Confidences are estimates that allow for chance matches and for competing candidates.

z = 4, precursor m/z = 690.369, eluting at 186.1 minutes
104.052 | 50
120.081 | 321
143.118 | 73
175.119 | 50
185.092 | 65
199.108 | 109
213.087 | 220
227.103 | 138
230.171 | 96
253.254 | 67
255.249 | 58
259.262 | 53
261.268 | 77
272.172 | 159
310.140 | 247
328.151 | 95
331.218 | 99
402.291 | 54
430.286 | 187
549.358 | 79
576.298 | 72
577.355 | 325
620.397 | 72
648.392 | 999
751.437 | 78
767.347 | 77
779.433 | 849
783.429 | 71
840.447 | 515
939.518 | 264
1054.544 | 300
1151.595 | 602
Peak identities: 104.052 Imm-M, 120.081 Imm-F, 175.119 y1, 185.092 internal-PD-CO, 199.108 internal-PE-CO, 213.087 internal-PD, 227.103 internal-PE, 230.171 whole tag, 272.172 y2, 310.140 internal-PET-H2O, 328.151 internal-PET, 331.218 b1, 402.291 a2, 430.286 b2, 549.358 a3, 576.298 y11^2+, 577.355 b3, 620.397 a4, 648.392 b4, 751.437 a5, 779.433 b5, 783.429 y7, 840.447 y8, 939.518 y9, 1054.544 y10, 1151.595 y11
Possible identities:
- (tmt)-TVFAMPETAIGLFPDVGGGHFLPR, probability 99%
Formula: C126[13C]4H197N30[15N]O33S; Theoretical neutral mass: 2757.4515 Da; Intensity explained: 94%; Source protein: 3-hydroxyisobutyryl-CoA hydrolase, mitochondrial (MGAL_10B003007, A0A8B6DLS0); Neutral mass: 2757.447 Da; Residues whose order the peaks leave open: P6-F13, G18-L22

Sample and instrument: Source species: Mytilus galloprovincialis. Recorded for this sample: material: oocytes; multiplexed conditions: seawater control, DMSO 1.5 M, ethylene glycol 1.5 M, each cryoprotectant with flash freezing or monitored slow freezing; fraction: 8. The digesting enzyme was trypsin. Instrument | LTQ Orbitrap Elite.